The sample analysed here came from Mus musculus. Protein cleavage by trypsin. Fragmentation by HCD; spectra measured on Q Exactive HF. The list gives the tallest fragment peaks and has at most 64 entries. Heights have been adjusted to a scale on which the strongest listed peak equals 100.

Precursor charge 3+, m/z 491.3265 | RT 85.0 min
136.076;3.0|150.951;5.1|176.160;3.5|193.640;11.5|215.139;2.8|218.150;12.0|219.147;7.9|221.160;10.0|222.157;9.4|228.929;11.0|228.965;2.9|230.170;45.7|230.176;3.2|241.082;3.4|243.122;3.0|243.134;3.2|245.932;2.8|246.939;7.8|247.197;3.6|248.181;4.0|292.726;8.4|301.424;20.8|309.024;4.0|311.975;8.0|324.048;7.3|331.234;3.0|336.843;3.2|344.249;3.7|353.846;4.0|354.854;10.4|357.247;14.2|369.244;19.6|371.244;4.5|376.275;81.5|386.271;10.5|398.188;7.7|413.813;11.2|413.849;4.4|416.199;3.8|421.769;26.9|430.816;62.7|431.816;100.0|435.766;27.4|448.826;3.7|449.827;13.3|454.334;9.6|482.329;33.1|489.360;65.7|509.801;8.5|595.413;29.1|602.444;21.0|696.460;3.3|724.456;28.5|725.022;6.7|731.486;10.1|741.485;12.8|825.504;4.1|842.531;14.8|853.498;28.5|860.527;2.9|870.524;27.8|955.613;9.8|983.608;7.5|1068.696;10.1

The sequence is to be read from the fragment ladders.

The precursor at m/z 491.3265, charge 3+, has a neutral mass of 1470.958 Da.

Here is the y series, read from the C-terminus and starting from water plus a proton (19.018):
y1 376.275: +357.257 = K(+229.16)
y2 489.360: +113.085 = L/I
y3 602.444: +113.084 = L/I
y4 731.486: +129.042 = E
y5 860.527: +129.041 = E
The last y ion falls 611.44 short of MH+, which corresponds to a gap of unknown composition

b series, read from the N-terminus, beginning at a proton (1.007):
b1 386.271: +385.264 = R with the terminal +229.16
b? 741.485: +355.214 = a gap of unknown composition
b? 870.524: +129.039 = E
b? 983.608: +113.084 = L/I
What is left from the last b ion to MH+ less water: 470.35 = possibly K(+229.16) + L/I

Given the precursor mass, the b ion at 386.271 and the y ion at 860.527 break bonds that are 226.17 apart: a gap consistent with L/I + L/I

What the steps support is (+229.16)-R[226.17 Da]EELLK(+229.16); they leave the rest open. Mass does not tell L from I, so L stands for either.

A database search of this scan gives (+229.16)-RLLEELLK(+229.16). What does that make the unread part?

- LL: calculated 226.168, observed 226.17
Calculated mass 1470.954 Da; observed 1470.958 Da.

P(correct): 99%
Fragment matches: [(376.28, "y1"), (489.36, "y2"), (602.44, "y3"), (731.49, "y4"), (860.53, "y5"), (386.27, "b1"), (193.64, "b1++"), (741.49, "b4"), (371.24, "b4++"), (870.52, "b5"), (435.77, "b5++"), (983.61, "b6"), (1068.70, "y7-H2O"), (482.33, "b2-NH3"), (595.41, "b3-NH3"), (724.46, "b4-NH3"), (853.50, "b5-NH3"), (842.53, "a5"), (955.61, "a6"), (215.14, "internal LE-CO"), (243.13, "internal LE"), (230.17, "cleaved tag")]